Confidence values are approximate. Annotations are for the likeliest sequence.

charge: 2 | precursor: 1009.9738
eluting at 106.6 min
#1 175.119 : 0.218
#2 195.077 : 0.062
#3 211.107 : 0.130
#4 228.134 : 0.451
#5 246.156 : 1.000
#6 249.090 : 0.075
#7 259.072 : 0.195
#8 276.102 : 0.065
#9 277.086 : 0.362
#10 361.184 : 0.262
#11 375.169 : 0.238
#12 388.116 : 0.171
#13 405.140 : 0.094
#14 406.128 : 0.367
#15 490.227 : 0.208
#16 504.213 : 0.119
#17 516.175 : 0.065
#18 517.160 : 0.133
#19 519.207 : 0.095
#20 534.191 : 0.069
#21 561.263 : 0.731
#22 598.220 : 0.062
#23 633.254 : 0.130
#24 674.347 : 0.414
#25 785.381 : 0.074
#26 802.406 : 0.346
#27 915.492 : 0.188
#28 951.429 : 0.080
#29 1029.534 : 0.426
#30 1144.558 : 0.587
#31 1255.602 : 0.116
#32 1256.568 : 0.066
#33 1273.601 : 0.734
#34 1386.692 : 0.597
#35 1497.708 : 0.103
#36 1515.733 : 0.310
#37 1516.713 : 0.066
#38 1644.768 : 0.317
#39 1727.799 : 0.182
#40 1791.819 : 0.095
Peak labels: {"y1": 175.119, "y2": 246.156, "y3": 361.184, "y4": 490.227, "y5": 561.263, "y6": 674.347, "y7": 802.406, "y8": 915.492, "y9": 1029.534, "y10": 1144.558, "y11": 1273.601, "y12": 1386.692, "y13": 1515.733, "y14": 1644.768, "y15": 1791.819, "b2": 228.134, "b3": 375.169, "b4": 504.213, "b5": 633.254, "y7-NH3": 785.381, "y11-H2O": 1255.602, "y11-NH3": 1256.568, "y13-H2O": 1497.708, "y16-H2O²⁺": 951.429, "b2-NH3": 211.107, "internal M[+15.9949]E-CO": 249.090, "internal QM[+15.9949]": 276.102, "internal M[+15.9949]E": 277.086, "internal M[+15.9949]EE-H2O": 388.116, "internal M[+15.9949]EE": 406.128, "internal QM[+15.9949]EE": 534.191}
Proposed sequence: VQM[+15.9949]EELEDNLQIAEDAR
Certainty: confident, 99%
Modified residues: oxidation on M3; Explained intensity: 90%; Cleavages seen: 15 of 16; Protein match: Myosin-11 (nmy-1, Q20641); Position in protein: 1543-1559; Protein's organism: Caenorhabditis elegans; Precursor neutral mass: 2017.933 Da; Residues whose order the peaks leave open: V1-Q2

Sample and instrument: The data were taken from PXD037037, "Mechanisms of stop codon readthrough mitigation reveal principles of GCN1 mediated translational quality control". The study's record names Caenorhabditis elegans and Homo sapiens. Proteins were cut into peptides with trypsin. MS/MS on Q Exactive HF, fragmentation by HCD.